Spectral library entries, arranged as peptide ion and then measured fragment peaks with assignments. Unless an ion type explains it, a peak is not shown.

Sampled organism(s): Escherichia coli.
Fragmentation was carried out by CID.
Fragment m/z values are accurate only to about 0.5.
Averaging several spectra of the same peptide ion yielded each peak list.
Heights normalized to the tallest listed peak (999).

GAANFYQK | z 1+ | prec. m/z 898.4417
258.20;93 [y2-NH3]
438.30;395 [y3]
439.30;79 [y3 isotope]
461.30;140 [b5]
585.30;224 [y4]
586.30;55 [y4 isotope]
607.30;460 [b6-NH3]
608.40;100 [b6-NH3 isotope]
624.50;320 [b6]
699.50;314 [y5]
770.50;410 [y6]
771.50;108 [y6 isotope]
880.60;500 [precursor-H2O]
881.40;999 [precursor-NH3]
Probability: 99%